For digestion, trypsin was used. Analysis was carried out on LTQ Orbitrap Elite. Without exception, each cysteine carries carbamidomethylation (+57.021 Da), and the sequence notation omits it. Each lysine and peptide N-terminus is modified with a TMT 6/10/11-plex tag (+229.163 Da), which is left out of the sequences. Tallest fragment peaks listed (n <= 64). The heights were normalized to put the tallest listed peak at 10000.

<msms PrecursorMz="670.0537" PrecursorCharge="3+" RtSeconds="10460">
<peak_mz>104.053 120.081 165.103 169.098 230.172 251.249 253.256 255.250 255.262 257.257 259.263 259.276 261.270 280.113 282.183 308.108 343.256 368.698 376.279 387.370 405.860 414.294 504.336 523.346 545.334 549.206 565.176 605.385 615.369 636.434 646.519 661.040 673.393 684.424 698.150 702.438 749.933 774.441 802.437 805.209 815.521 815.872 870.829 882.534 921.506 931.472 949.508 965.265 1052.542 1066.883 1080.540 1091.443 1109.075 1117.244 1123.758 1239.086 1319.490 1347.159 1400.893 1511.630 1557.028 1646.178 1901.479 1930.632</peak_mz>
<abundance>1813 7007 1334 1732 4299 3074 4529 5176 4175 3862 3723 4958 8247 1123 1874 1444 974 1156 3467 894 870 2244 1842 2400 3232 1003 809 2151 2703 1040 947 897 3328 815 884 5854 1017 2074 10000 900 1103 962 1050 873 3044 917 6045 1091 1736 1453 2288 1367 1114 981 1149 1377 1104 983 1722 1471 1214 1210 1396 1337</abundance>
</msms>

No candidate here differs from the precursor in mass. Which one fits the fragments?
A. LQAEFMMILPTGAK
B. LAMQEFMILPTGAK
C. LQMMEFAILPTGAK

B.

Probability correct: 0.99
Peak identities: 104.053 (imm M); 120.081 (imm F); 230.172 (intact tag); 343.256 (b_1); 376.279 (y_1); 414.294 (b_2); 504.336 (y_3); 545.334 (b_3); 605.385 (y_4); 673.393 (b_4); 684.424 (y_5-18); 702.438 (y_5); 774.441 (a_5); 802.437 (b_5); 815.521 (y_6); 921.506 (a_6); 949.508 (b_6); 1080.540 (b_7)